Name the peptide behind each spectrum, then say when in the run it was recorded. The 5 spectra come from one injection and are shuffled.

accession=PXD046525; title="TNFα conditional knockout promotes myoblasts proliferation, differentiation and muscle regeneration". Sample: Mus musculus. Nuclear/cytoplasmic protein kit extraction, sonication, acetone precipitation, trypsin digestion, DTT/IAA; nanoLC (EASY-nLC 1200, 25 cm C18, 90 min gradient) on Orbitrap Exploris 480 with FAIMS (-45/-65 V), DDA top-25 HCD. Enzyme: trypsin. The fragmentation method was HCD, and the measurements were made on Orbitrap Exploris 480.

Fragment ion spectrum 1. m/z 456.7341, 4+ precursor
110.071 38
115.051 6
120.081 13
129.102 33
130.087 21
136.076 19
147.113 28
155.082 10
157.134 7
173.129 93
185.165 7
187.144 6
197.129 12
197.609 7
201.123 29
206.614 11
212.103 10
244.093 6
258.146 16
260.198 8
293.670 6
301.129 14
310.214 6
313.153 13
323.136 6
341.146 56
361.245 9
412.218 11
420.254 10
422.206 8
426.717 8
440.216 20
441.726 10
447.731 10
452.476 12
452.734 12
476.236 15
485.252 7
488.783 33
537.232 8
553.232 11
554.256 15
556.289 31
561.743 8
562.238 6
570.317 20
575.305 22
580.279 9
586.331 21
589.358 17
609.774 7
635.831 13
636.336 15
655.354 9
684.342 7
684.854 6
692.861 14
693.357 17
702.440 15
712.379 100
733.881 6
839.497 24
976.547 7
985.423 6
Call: PGGEVNMYHHLVETLK [very high, 99%]
Explained peaks: 110.07 [H immonium]; 115.05 [internal-GG]; 129.10 [y1-H2O]; 130.09 [y1-NH3]; 136.08 [Y immonium]; 147.11 [y1]; 155.08 [b2]; 212.10 [b3]; 244.09 [internal-GGE]; 260.20 [y2]; 301.13 [internal-YH]; 313.15 [a4]; 323.14 [b4-H2O]; 341.15 [b4]; 361.25 [y3]; 412.22 [a5]; 420.25 [y7++]; 422.21 [b5-H2O]; 440.22 [b5]; 452.48 [precursor-NH3++++]; 488.78 [y8++]; 537.23 [b6-NH3]; 553.23 [b10-NH3++]; 554.26 [b6]; 561.74 [b10++]; 570.32 [y9++]; 589.36 [y5]; 609.77 [b11-NH3++]; 635.83 [y10++]; 636.34 [y10++ M+1]; 684.34 [y11-NH3++]; 692.86 [y11++]; 693.36 [y11++ M+1]; 702.44 [y6]; 733.88 [y12-NH3++]; 839.50 [y7]; 976.55 [y8]; 985.42 [b9]
Recorded at 46.1 min

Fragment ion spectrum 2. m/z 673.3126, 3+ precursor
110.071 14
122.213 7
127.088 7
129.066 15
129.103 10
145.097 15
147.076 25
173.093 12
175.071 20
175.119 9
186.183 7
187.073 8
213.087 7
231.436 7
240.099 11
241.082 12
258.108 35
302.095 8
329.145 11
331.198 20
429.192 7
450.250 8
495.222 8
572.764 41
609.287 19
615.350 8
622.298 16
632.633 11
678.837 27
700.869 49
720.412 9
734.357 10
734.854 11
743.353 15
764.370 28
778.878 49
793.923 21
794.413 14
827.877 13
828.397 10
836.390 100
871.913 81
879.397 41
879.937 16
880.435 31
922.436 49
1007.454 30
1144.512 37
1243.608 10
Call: SSTADAELVHQN[Deamidated]GQEFQR [very high, 99%]
Explained peaks: 110.07 [H immonium]; 145.10 [internal-TA-CO]; 147.08 [a2]; 173.09 [internal-TA]; 175.07 [b2]; 175.12 [y1]; 187.07 [internal-AD]; 258.11 [b3-H2O]; 329.15 [b4-H2O]; 450.25 [y3]; 495.22 [y8-H2O++]; 572.76 [y9++]; 622.30 [y10++]; 678.84 [y11++]; 734.36 [y12-H2O++]; 734.85 [y12-NH3++]; 743.35 [y12++]; 764.37 [y6]; 778.88 [y13++]; 827.88 [y14-NH3++]; 836.39 [y14++]; 871.91 [y15++]; 879.40 [y7]; 922.44 [y16++]; 1007.45 [y8]; 1144.51 [y9]
Recorded at 25.9 min

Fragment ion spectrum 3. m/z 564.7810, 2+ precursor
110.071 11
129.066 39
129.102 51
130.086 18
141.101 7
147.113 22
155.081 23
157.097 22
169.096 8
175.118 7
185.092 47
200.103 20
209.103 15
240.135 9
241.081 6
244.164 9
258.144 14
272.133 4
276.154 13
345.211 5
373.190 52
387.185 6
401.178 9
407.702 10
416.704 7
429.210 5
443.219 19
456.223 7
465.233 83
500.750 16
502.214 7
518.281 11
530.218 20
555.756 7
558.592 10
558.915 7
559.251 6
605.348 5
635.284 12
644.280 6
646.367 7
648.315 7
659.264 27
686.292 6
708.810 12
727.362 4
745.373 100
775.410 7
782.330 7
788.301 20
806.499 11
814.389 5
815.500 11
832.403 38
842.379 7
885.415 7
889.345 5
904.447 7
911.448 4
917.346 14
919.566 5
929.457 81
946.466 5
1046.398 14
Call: GAAPSPSSETPK [very high, 99%]
Explained peaks: 129.07 [b2]; 129.10 [y1-H2O]; 130.09 [y1-NH3]; 141.10 [internal-AP-CO]; 147.11 [y1]; 157.10 [internal-PS-CO]; 169.10 [internal-AP]; 185.09 [internal-PS]; 200.10 [b3]; 240.14 [internal-AAP]; 244.16 [y2]; 345.21 [y3]; 373.19 [y7++]; 407.70 [y8-H2O++]; 416.70 [y8++]; 456.22 [y9-H2O++]; 465.23 [y9++]; 500.75 [y10++]; 502.21 [internal-PSSET]; 648.32 [y6]; 727.36 [y7-H2O]; 745.37 [y7]; 814.39 [y8-H2O]; 832.40 [y8]; 911.45 [y9-H2O]; 929.46 [y9]
Recorded at 10.0 min

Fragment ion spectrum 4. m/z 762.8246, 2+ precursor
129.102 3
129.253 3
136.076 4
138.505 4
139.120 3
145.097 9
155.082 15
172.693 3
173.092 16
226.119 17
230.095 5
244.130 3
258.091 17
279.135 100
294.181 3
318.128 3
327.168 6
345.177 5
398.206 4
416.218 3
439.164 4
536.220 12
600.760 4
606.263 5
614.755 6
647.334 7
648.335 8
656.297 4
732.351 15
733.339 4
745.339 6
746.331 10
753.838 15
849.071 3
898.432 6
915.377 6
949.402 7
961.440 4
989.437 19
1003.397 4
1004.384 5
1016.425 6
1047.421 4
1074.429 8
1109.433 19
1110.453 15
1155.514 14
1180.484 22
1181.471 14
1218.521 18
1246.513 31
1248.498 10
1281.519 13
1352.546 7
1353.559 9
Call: ATATAC[Carbamidomethyl]RPC[Carbamidomethyl]PC[Carbamidomethyl]PY [very high, 99%]
Explained peaks: 136.08 [Y immonium]; 145.10 [a2]; 155.08 [b2-H2O]; 173.09 [b2]; 226.12 [b3-H2O]; 230.10 [internal-PC[Carbamidomethyl]-CO]; 244.13 [b3]; 258.09 [internal-PC[Carbamidomethyl]]; 279.14 [y2]; 327.17 [b4-H2O]; 345.18 [b4]; 398.21 [b5-H2O]; 416.22 [b5]; 439.16 [y3]; 536.22 [y4]; 614.76 [b11-H2O++]; 732.35 [b7]; 949.40 [y7]; 961.44 [a9]; 989.44 [b9]; 1109.43 [y8]; 1180.48 [y9]; 1218.52 [a11]; 1246.51 [b11]; 1281.52 [y10]; 1352.55 [y11]; 1353.56 [y11 M+1]
Recorded at 19.2 min

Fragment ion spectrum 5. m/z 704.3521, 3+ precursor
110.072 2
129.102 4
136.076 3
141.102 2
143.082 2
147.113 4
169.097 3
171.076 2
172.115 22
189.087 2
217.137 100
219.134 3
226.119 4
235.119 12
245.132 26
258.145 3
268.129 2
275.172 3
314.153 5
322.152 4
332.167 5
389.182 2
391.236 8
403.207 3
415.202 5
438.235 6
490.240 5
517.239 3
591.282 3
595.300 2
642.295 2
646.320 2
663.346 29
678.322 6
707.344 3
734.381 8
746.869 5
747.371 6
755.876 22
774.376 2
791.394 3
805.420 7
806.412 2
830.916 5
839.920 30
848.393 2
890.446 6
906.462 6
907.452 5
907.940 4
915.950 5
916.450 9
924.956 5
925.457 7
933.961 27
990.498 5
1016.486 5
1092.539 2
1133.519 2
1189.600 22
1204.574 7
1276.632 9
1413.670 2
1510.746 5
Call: MISTPAPHSPWTAAPQYQK [very high, 99%]
Explained peaks: 110.07 [H immonium]; 129.10 [y1-H2O]; 136.08 [Y immonium]; 141.10 [internal-PA-CO]; 143.08 [internal-AA]; 147.11 [y1]; 169.10 [internal-PA]; 171.08 [internal-ST-H2O]; 189.09 [internal-ST]; 217.14 [a2]; 226.12 [internal-PQ]; 235.12 [internal-PH]; 245.13 [b2]; 258.15 [y2-NH3]; 275.17 [y2]; 314.15 [b3-H2O]; 322.15 [internal-PHS]; 332.17 [b3]; 389.18 [internal-PQY]; 403.21 [internal-PAPH]; 415.20 [b4-H2O]; 438.24 [y3]; 490.24 [internal-PAPHS]; 517.24 [internal-PQYQ]; 595.30 [y10++]; 646.32 [y5-NH3]; 663.35 [y5]; 707.34 [y12++]; 734.38 [y6]; 746.87 [y13-H2O++]; 747.37 [y13-NH3++]; 755.88 [y13++]; 791.39 [y14++]; 805.42 [y7]; 830.92 [y15-H2O++]; 839.92 [y15++]; 890.45 [y16++]; 906.46 [y8]; 924.96 [y17-H2O++]; 925.46 [y17-NH3++]; 933.96 [y17++]; 990.50 [y18++]; 1092.54 [y9]; 1189.60 [y10]; 1276.63 [y11]; 1510.75 [y13]
Recorded at 45.2 min